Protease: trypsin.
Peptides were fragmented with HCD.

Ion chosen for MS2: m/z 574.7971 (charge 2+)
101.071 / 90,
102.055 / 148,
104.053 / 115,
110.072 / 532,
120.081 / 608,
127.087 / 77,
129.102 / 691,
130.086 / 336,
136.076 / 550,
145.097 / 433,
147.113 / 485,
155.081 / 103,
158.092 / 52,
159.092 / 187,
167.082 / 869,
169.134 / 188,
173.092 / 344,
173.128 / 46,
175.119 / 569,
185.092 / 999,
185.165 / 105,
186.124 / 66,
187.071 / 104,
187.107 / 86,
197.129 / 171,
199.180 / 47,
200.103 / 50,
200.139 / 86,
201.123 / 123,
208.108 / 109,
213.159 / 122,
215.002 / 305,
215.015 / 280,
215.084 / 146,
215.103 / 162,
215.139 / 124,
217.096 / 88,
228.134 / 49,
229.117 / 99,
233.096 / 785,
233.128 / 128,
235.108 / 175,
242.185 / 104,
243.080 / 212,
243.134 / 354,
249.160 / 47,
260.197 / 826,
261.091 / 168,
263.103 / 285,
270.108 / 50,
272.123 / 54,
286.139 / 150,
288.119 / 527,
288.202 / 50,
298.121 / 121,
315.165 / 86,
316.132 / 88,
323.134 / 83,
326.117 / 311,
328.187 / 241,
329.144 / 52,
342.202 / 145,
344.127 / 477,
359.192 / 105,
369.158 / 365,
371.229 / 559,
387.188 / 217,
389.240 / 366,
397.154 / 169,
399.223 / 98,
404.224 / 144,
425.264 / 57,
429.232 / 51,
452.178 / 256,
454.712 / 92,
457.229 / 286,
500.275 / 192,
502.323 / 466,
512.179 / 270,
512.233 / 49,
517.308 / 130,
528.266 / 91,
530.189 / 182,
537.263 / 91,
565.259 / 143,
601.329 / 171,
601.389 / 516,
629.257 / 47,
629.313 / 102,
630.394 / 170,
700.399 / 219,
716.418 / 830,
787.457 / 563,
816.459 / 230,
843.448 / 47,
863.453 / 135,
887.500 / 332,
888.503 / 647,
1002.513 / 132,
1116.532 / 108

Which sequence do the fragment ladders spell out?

Precursor neutral mass is 1147.580 Da (m/z 574.7971, charge state 2+).

Start at 19.018 (water plus a proton) and follow the y series from the C-terminus:
y1 147.113: +128.095 = K
y2 260.197: +113.084 = L/I
y3 389.240: +129.043 = E
y4 502.323: +113.083 = L/I
y5 601.389: +99.066 = V
y6 716.418: +115.029 = D
y7 787.457: +71.039 = A
y8 888.503: +101.046 = T
Remaining mass between the last y ion and MH+: 260.08 = a gap consistent with E + M

Reading, N- to C-terminus: <gap 260.08>TADVLELK (unresolved stretches are given as masses). Read L as L or I.

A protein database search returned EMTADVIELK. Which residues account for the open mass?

EM weighs 260.083, for the gap of 260.08.
Total: 1147.579 Da calculated, 1147.580 Da from the precursor.

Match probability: 99%
Fragment assignments: 102.055 -> a1 | 104.053 -> immonium M | 129.102 -> y1-H2O | 130.086 -> y1-NH3 | 147.113 -> y1 | 233.096 -> a2 | 242.185 -> y2-H2O | 243.080 -> b2-H2O | 260.197 -> y2 | 261.091 -> b2 | 270.108 -> TAD-H2O internal | 286.139 -> ADV internal | 288.119 -> TAD internal | 328.187 -> DVI internal | 342.202 -> VIE internal | 344.127 -> b3-H2O | 371.229 -> y3-H2O | 387.188 -> TADV internal | 389.240 -> y3 | 399.223 -> ADVI internal | 457.229 -> DVIE internal | 502.323 -> y4 | 530.189 -> b5-H2O | 601.389 -> y5 | 629.257 -> b6-H2O | 716.418 -> y6 | 787.457 -> y7 | 888.503 -> y8 | 1002.513 -> y9-NH3